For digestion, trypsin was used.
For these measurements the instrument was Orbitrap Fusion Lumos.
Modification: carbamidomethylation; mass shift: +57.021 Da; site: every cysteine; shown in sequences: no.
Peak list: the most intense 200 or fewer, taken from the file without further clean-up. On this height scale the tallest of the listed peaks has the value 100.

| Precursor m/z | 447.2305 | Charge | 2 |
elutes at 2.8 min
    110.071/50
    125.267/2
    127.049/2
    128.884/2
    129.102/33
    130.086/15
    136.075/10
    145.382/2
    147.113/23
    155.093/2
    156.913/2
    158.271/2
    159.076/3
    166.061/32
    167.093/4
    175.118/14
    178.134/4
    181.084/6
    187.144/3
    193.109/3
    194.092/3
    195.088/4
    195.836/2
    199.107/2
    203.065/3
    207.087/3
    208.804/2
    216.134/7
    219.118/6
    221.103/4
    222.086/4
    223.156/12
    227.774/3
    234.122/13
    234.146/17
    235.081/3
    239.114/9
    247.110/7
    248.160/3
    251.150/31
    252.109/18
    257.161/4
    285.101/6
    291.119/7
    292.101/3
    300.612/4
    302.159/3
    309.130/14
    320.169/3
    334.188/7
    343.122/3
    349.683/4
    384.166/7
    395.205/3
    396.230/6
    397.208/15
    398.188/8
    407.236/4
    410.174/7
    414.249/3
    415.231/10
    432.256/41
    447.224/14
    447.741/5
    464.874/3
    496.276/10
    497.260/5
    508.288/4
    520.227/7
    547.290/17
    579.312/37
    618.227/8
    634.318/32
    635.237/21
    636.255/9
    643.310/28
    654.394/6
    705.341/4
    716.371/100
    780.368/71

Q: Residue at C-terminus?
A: K, that is, lysine.

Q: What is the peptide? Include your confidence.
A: IHM[Oxidation]VYSK
Assignment confidence: 0.99
Other contenders: nothing close

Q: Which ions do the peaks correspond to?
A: y(1)+ 147.113; y(2)+ 234.146; y(3)+ 397.208; y(4)+ 496.276; y(5)+ 643.310; y(6)+ 780.368; b(2)+ 251.150; b(3)+ 398.188; b(4)+ 497.260; y(1)-H2O+ 129.102; y(1)-NH3+ 130.086; y(2)-H2O+ 216.134; y(5)-CH4SO+ 579.312; y(6)-CH4SO+ 716.371; b(3)-CH4SO+ 334.188; a(2)+ 223.156; parent-CH4SO++ 415.231; int(M[Oxidation]VY) 410.174; immonium H 110.071; immonium Y 136.075

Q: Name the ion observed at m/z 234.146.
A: The peak at m/z 234.146 belongs to y(2)+, i.e. the last 2 residues (SK), charge 1+.

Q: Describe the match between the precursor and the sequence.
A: Calculation gives m/z 447.2311, hence an error of -1.4 ppm.

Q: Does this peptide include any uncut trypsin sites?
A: No missed sites.